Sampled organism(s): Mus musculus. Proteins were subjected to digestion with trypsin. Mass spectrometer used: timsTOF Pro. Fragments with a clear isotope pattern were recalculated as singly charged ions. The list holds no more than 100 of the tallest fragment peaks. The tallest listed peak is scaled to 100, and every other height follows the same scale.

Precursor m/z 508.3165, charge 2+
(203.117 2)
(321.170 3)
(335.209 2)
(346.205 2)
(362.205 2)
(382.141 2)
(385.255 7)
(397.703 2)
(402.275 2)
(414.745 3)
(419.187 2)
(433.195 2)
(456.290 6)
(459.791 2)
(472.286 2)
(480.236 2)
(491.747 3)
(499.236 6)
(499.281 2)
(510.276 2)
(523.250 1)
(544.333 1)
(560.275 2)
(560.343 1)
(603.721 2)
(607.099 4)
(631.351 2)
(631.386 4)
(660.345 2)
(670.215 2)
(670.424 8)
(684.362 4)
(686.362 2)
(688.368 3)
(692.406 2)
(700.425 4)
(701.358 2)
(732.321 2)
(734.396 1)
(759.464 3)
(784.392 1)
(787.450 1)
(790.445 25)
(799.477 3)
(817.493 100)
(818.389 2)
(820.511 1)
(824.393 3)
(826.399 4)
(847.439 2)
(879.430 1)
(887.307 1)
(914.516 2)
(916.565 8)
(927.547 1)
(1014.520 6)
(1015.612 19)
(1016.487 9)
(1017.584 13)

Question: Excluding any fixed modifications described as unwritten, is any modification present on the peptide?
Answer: Yes, namely hydroxyisobutyrylation on K4.

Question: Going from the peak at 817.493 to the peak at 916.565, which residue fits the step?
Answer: The match is valine (V): gap 99.072, residue mass 99.068.

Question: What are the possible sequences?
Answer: VVFK[hydroxyisobutyryl]APIR, 90%

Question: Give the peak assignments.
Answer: internal-FK[hydroxyisobutyryl] 362.205, y3+ 385.255, y4+ 456.290, b4+ 560.343, b5+ 631.386, y5+ 670.424, y6+ 817.493, y7+ 916.565

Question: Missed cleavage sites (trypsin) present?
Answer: No, none.